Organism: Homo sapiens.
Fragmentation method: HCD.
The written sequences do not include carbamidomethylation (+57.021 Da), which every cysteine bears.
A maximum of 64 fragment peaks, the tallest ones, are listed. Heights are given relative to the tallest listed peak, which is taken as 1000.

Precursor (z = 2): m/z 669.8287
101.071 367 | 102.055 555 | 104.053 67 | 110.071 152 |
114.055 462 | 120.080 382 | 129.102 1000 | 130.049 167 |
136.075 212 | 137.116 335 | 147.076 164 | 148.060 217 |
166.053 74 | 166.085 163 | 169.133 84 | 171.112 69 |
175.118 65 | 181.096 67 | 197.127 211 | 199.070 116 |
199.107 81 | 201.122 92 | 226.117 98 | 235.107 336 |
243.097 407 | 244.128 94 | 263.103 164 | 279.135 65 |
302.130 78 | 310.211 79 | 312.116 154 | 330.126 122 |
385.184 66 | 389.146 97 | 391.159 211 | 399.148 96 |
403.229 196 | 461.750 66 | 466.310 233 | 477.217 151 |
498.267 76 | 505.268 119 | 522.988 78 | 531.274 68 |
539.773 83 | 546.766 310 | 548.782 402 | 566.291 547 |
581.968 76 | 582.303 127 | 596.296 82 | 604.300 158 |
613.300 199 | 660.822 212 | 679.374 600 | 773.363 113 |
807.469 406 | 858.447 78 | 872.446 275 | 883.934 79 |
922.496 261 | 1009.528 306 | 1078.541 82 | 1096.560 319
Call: (ac)-AESSDKLYRVE (0.99)
Mods: acetylation on the N-terminus | Calculated monoisotopic mass: 1337.6463 Da | Explained intensity: 55% | Protein match: Poly [ADP-ribose] polymerase 1 (PARP1, P09874) | Residues whose order the peaks leave open: none
Fragment matches: y1 = 148.060 | y3 = 403.229 | y4 = 566.291 | y5 = 679.374 | y6 = 807.469 | y7 = 922.496 | y7²⁺ = 461.750 | y8 = 1009.528 | y8²⁺ = 505.268 | y9 = 1096.560 | y9²⁺ = 548.782 | y10²⁺ = 613.300 | b1 = 114.055 | b2 = 243.097 | b3 = 330.126 | b7 = 773.363 | b9²⁺ = 546.766 | b10²⁺ = 596.296 | y1-H2O = 130.049 | y9-H2O = 1078.541 | y9-H2O²⁺ = 539.773 | y10-H2O²⁺ = 604.300 | b3-H2O = 312.116 | b4-H2O = 399.148 | a3 = 302.130 | prec-H2O²⁺ = 660.822 | int DK = 244.128 | imm(E) = 102.055 | imm(Y) = 136.075